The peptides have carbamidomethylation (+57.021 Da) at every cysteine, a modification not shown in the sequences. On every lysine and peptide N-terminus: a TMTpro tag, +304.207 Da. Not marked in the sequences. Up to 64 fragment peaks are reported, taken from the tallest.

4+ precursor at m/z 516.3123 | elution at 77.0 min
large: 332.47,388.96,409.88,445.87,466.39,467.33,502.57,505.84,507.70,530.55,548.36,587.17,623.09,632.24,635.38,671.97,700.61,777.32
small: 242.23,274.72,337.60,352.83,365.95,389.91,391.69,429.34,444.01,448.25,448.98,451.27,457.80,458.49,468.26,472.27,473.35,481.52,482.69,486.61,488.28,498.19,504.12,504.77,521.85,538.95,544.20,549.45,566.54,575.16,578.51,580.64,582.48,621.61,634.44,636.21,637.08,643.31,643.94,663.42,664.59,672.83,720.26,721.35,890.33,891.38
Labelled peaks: [(451.27, "y_1"), (548.36, "y_2"), (352.83, "y_3(2+)"), (409.88, "y_4(2+)"), (466.39, "y_5(2+)"), (530.55, "y_6(2+)"), (587.17, "y_7(2+)"), (391.69, "y_7(3+)"), (643.31, "y_8(2+)"), (671.97, "y_9(2+)"), (481.52, "y_10(3+)"), (720.26, "b_4"), (777.32, "b_5"), (890.33, "b_6"), (445.87, "b_6(2+)"), (502.57, "b_7(2+)"), (566.54, "b_8(2+)"), (623.09, "b_9(2+)"), (488.28, "b_2-H2O"), (549.45, "y_2+i")]
Sequence: NSS[+27.9949]VGLIQLNRPK - 65%; NS[+27.9949]SVGLIQLNRPK - 20%
These differ only in where the modification sits.
Observed mass: 2061.220 Da

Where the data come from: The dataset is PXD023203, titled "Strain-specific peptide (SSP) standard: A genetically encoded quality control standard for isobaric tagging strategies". This sample is of Mus musculus origin. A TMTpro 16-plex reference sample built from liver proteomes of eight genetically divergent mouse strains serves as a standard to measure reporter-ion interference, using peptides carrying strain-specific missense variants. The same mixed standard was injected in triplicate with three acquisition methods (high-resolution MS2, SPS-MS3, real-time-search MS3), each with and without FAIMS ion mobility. Sample conditions: material: liver; mixed channels: liver from 8 mouse strains (129S1/SvImJ, A/J, C57BL/6J, CAST/EiJ, NOD/ShiLtJ, NZO/HlLtJ, PWK/PhJ, WSB/EiJ). The digest was prepared with trypsin. The spectra come from Orbitrap Eclipse, and fragmentation was by CID. Fragment tolerance: 0.5 m/z.